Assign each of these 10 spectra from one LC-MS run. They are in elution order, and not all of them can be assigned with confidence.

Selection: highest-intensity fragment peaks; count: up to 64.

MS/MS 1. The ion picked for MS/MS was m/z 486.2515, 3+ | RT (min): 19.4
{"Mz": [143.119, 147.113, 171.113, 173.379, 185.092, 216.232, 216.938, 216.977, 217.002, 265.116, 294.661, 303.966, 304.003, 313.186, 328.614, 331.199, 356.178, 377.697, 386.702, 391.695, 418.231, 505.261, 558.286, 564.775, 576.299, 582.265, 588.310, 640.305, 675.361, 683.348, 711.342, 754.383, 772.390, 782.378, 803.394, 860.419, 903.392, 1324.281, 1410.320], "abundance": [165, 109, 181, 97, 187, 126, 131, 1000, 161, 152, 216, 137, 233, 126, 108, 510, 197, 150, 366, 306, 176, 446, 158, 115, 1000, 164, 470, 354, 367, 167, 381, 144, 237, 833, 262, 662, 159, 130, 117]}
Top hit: AERPGEAAVASSPSK
Estimated probability: 99%
Theoretical neutral mass: 1455.7318 Da | Explained intensity: 53% | Protein's organism: Bos taurus
Ion assignments: 143.119: internal-AV-CO; 147.113: y1; 171.113: internal-AV; 185.092: internal-SP; 313.186: y3-H2O; 331.199: y3; 356.178: b7^2; 391.695: b8^2; 418.231: y4; 505.261: y5; 558.286: y6-H2O; 576.299: y6; 640.305: b6; 675.361: y7; 683.348: a7; 711.342: b7; 754.383: a8; 782.378: b8

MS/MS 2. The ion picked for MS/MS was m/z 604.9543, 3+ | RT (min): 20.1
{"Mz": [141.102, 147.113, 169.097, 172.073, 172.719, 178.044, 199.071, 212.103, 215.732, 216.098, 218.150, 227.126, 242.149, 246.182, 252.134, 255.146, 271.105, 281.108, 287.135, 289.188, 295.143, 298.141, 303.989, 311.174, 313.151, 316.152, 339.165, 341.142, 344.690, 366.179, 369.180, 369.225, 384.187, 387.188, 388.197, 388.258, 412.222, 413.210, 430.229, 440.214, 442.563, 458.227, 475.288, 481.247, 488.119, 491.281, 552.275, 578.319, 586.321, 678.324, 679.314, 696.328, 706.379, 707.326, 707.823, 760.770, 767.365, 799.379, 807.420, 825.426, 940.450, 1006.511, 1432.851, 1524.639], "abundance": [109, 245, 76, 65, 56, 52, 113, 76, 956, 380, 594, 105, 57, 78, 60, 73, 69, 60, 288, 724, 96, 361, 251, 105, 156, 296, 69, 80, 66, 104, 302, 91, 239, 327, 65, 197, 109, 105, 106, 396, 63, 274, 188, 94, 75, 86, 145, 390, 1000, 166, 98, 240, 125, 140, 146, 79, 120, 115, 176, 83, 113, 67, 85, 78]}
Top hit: SQAIGNSGSAN[Deamidated]GIHQQDK
Estimated probability: 75%
Also possible: something unlisted, probability 25%
Ion assignments: 147.113: y1; 199.071: b2-NH3; 216.098: b2; 287.135: b3; 413.210: y7^2; 440.214: b5-NH3; 707.326: y14^2; 707.823: y14^2 13C; 767.365: b16-H2O^2; 799.379: y16^2; 807.420: y7-H2O; 825.426: y7; 940.450: y8

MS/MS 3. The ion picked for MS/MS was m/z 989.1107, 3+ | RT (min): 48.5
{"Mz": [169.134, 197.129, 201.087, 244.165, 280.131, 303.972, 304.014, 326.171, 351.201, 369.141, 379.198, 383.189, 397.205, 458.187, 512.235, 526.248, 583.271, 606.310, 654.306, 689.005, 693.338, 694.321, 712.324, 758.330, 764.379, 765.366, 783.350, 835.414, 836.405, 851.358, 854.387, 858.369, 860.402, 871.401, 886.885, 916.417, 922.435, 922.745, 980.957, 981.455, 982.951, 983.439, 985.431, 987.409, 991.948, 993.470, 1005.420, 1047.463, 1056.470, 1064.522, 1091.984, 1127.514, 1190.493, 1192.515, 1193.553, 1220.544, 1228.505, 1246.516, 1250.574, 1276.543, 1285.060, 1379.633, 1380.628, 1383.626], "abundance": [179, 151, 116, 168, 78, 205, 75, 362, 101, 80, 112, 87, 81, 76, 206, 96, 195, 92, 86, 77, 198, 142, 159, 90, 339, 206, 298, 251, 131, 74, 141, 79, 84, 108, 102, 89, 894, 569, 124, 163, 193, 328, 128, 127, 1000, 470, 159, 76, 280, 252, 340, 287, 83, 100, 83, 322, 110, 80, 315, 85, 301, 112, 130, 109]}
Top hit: EAPVEGEAAEPGSPTAAEGEAASAASSTSSPK plus a sodium ion in place of a proton (+21.982 Da), site not determined
Estimated probability: 90%
Protein's organism: Bos taurus
Ion assignments: 169.134: internal-PV-CO; 197.129: internal-PV; 201.087: b2; 244.165: y2; 280.131: b3-H2O; 326.171: internal-PVE; 379.198: b4-H2O; 383.189: internal-PVEG; 397.205: b4; 512.235: internal-PVEGE; 526.248: b5; 583.271: b6; 606.310: y6; 693.338: y7; 712.324: b7; 764.379: y8; 783.350: b8; 835.414: y9; 854.387: b9; 860.402: y19^2; 922.435: y10; 980.957: y22^2; 981.455: y22^2 13C; 983.439: p-NH3^3; 987.409: b10-H2O; 993.470: y11; 1005.420: b10; 1047.463: y23-H2O^2; 1056.470: y23^2; 1064.522: y12; 1091.984: y24^2; 1127.514: y25^2; 1193.553: y13; 1220.544: y27^2; 1228.505: b13-H2O; 1246.516: b13; 1250.574: y14; 1276.543: y28-NH3^2; 1285.060: y28^2; 1379.633: y15; 1380.628: y15 13C

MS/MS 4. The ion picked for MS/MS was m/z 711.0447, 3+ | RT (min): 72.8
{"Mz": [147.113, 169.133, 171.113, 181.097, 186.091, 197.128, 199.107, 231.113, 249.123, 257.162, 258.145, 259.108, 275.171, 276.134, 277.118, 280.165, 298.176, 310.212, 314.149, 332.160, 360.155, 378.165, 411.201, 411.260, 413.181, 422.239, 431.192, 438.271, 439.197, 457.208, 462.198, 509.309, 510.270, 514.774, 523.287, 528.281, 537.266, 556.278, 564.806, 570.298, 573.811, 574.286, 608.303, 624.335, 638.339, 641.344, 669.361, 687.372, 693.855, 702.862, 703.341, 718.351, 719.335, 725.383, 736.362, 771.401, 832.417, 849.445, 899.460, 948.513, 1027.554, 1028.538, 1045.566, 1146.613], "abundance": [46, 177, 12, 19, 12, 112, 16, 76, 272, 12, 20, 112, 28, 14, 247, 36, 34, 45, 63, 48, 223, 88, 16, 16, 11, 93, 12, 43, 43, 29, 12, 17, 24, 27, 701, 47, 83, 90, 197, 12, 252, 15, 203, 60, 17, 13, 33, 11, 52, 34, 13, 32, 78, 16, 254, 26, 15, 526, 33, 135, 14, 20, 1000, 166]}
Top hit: YLNFFTKATPLSPTVTLSM
Estimated probability: 35%
Also possible: something unlisted, probability 65%
Ion assignments: 280.165: internal-PLS-H2O; 298.176: internal-PLS; 332.160: y3-H2O; 948.513: y9; 1027.554: y10-H2O; 1045.566: y10; 1146.613: y11

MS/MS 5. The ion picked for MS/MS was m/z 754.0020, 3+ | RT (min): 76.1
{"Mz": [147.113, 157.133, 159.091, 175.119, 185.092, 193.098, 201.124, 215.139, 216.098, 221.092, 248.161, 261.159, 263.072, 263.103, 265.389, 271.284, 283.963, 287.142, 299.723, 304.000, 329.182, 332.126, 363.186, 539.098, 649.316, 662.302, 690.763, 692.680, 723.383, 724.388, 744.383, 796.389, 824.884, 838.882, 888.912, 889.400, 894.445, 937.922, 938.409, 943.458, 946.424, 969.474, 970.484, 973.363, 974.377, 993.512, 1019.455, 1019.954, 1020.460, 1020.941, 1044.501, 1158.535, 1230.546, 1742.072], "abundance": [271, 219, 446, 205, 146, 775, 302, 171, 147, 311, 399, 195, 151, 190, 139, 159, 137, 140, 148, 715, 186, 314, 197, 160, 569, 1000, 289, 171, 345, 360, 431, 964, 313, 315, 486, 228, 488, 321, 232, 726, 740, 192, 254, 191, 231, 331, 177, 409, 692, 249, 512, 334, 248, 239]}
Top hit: GYFDEEMNRVLQDPSDDTK at M+1
Estimated probability: 80%
Also possible: GYFDEEMNRVLEDPSDDTK, probability 10%
More than one sequence is compatible with the scan.
Ion assignments for the leading candidate: 147.113: y1; 193.098: a2; 221.092: b2; 248.161: y2; 363.186: y3; 662.302: y6; 838.882: b14-H2O^2; 888.912: y15^2; 937.922: y16-NH3^2; 946.424: y16^2; 1019.954: y17^2; 1020.460: y17^2 13C

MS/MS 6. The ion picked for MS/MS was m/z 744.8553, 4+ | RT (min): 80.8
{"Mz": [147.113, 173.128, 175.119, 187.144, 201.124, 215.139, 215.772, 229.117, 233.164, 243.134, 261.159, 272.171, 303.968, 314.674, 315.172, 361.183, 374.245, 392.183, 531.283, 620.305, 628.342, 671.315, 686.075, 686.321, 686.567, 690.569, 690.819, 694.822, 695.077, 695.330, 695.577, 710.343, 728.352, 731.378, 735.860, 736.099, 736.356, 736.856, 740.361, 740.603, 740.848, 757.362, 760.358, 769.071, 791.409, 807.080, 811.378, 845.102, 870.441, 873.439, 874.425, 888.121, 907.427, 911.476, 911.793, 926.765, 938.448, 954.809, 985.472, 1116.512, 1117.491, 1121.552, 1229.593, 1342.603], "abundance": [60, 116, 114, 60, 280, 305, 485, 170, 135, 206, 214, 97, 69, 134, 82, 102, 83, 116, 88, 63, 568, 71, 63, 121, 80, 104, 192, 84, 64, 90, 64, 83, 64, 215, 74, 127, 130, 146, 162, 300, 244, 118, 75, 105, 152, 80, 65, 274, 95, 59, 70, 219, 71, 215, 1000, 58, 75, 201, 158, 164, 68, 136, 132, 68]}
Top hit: unassigned

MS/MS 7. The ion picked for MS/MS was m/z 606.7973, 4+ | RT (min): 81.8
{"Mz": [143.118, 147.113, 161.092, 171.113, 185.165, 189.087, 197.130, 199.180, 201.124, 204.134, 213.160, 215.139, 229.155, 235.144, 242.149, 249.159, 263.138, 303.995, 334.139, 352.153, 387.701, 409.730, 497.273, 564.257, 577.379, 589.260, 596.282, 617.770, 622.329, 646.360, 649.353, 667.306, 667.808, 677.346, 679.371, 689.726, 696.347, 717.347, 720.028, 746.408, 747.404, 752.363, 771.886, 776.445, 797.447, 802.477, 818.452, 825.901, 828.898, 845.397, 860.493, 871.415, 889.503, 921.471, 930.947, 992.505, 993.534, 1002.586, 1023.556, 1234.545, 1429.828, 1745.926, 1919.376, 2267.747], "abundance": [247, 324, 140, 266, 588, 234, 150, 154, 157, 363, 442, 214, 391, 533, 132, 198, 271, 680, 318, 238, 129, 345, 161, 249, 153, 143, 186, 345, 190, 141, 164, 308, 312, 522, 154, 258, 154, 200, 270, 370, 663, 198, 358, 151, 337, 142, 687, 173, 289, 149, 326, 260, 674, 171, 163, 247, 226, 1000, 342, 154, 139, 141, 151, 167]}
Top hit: FREMIPFAVVGSDHEYQVN[Deamidated]GK
Estimated probability: 95%
Theoretical neutral mass: 2423.1580 Da | Explained intensity: 22% | Protein's organism: Bos taurus
Ion assignments: 147.113: y1; 204.134: y2; 387.701: b6^2; 564.257: b4; 589.260: y10^2; 617.770: y11^2; 649.353: a5; 667.306: y12^2; 667.808: y12^2 13C; 677.346: b5; 752.363: y14^2; 825.901: y15^2; 921.471: b7; 930.947: y17^2; 992.505: b8; 1234.545: y11

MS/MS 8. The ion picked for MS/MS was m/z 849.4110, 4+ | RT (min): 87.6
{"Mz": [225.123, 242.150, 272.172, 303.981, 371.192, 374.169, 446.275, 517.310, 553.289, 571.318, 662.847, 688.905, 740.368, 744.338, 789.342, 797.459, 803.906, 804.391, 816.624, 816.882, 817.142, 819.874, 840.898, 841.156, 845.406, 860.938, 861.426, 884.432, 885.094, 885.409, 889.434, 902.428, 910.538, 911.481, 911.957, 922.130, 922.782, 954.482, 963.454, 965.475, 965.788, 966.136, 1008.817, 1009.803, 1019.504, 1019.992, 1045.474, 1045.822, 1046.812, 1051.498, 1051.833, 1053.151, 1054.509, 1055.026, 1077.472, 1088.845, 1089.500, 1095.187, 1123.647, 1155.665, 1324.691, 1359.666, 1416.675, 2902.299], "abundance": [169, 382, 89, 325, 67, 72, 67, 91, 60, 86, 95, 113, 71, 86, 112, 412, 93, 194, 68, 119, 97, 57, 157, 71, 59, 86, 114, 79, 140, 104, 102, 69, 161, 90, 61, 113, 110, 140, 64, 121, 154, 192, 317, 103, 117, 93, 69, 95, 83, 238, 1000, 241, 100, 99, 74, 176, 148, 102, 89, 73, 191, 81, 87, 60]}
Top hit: LQEEMLQREEAESTLQSFRQDVDN[Deamidated]ASLAR
Estimated probability: 65%
Also possible: LQEEMLQREEAESTLQSFRQ[Deamidated]DVDNASLAR, probability 20%; something unlisted, probability 15%
The doubt is over which residue is modified.
Protein's organism: Bos taurus
Ion assignments for the leading candidate: 225.123: b2-NH3; 242.150: b2; 371.192: b3; 446.275: y4; 517.310: y5; 740.368: y13^2; 804.391: y14^2; 860.938: y15^2; 884.432: y23^3; 885.409: b15-H2O^2; 922.130: y24^3; 965.788: y25^3; 1008.817: y26^3; 1019.504: y18^2; 1051.833: y27^3; 1055.026: y19^2; 1089.500: y10

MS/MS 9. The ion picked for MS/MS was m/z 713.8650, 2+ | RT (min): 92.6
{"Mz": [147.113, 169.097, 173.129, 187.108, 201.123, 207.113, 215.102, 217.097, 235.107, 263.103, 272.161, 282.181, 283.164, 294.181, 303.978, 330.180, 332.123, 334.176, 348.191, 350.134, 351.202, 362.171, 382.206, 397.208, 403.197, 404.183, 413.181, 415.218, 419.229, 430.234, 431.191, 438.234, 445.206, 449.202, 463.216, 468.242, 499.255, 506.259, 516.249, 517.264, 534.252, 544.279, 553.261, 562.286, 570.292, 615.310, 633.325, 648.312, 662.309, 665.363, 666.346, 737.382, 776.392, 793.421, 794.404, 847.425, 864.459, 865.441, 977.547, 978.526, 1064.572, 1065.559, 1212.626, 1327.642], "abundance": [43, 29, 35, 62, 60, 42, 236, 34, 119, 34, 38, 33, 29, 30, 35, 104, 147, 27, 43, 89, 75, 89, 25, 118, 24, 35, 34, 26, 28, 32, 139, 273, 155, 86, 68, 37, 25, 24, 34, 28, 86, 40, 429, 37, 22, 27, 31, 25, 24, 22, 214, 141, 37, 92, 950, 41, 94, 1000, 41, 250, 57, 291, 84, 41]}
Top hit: VDFSLAGALN[Deamidated]SGFK
Estimated probability: 99%
Theoretical neutral mass: 1425.7140 Da | Explained intensity: 82% | Protein's organism: Bos taurus
Ion assignments: 147.113: y1; 173.129: internal-SL-CO; 187.108: a2; 201.123: internal-SL; 207.113: internal-FS-CO; 215.102: b2; 217.097: internal-FS-H2O; 235.107: internal-FS; 263.103: internal-DF; 272.161: internal-SLA; 294.181: y2; 330.180: internal-FSL-H2O; 332.123: internal-DFS-H2O; 334.176: a3; 348.191: internal-FSL; 350.134: internal-DFS; 351.202: y3; 362.171: b3; 419.229: internal-FSLA; 431.191: b4-H2O; 438.234: y4; 449.202: b4; 463.216: internal-DFSL; 544.279: b5-H2O; 553.261: y5; 562.286: b5; 615.310: b6-H2O; 633.325: b6; 666.346: y6; 737.382: y7; 776.392: y8-H2O; 794.404: y8; 847.425: y9-H2O; 865.441: y9; 978.526: y10; 1065.559: y11; 1212.626: y12; 1327.642: y13

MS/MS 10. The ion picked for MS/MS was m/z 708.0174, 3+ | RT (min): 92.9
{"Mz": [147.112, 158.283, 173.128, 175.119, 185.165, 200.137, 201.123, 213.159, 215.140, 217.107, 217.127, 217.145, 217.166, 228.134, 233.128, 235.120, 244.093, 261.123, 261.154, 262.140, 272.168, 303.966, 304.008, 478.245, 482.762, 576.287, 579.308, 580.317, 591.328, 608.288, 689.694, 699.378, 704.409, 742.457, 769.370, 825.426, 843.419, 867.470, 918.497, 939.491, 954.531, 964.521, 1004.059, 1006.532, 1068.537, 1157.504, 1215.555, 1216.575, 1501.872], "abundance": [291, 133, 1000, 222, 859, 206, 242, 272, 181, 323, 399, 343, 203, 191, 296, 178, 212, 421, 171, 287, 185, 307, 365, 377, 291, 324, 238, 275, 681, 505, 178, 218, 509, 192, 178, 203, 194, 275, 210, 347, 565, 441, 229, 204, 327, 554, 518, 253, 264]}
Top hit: FLESHLDDAEPYLLTMAR at M+1
Estimated probability: 90%
Theoretical neutral mass: 2120.0248 Da | Explained intensity: 22% | Protein's organism: Bos taurus
Ion assignments: 175.119: y1; 261.154: b2; 478.245: y4; 482.762: y8^2; 591.328: y5; 704.409: y6; 867.470: y7; 964.521: y8; 1157.504: b10

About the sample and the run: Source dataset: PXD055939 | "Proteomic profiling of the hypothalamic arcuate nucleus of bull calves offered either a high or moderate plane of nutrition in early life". In terms of species, the sample is from Bos taurus. The study asks how a high versus moderate plane of nutrition from 2 to 12 weeks of age affects the proteome of the hypothalamic arcuate nucleus in dairy bull calves, in the context of earlier reproductive development. Arcuate nucleus tissue was collected at 12 weeks of age from calves in both diet groups and analysed by label-free proteomics, alongside miRNA and mRNA sequencing. Sample details: material: hypothalamic arcuate nucleus. Enzyme: trypsin. Fragmentation was carried out by HCD, with Q Exactive HF as the instrument.